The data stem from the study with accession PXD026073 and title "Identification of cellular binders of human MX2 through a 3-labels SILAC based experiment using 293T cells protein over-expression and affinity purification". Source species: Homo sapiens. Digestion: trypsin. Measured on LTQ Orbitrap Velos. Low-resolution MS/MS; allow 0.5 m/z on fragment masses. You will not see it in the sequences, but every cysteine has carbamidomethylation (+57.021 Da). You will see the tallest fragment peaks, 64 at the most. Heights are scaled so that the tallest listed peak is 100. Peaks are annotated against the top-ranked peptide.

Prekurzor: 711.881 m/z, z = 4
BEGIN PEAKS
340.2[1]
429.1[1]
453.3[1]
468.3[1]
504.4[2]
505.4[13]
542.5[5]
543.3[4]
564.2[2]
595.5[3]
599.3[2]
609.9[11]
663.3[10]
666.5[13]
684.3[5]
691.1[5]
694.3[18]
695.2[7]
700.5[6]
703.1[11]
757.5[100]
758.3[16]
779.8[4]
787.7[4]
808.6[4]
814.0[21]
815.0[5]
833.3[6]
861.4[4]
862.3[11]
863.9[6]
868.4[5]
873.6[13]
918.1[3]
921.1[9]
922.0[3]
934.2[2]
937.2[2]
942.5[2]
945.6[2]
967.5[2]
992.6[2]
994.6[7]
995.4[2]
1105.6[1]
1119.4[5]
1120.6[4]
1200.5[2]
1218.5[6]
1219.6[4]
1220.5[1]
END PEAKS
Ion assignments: 757.5 y12(2+) | 814.0 y13(2+) | 921.1 y15(2+) | 994.6 y16(2+) | 663.3 y16(3+) | 873.6 y22(3+) | 340.2 b3 | 1119.4 b10 | 1218.5 b11 | 609.9 b11(2+) | 666.5 b12(2+) | 1120.6 b10 iso1 | 1219.6 b11 iso1
Plausible peptides: {"LILSETSIFDVLPNFFYHSNQVVR(+6)": 0.90}
Modified residues: a heavy SILAC label on R24; Elemental formula: C127[13C]6H200N32O37; Calculated mass: 2843.4953 Da; Share of listed intensity explained: 54%; Protein match: Acetyl-CoA carboxylase 1 (ACACA, Q13085); Protein's organism: Homo sapiens; Observed mass: 2843.495 Da; Stretches of unproven order: S4-I8, P13-R24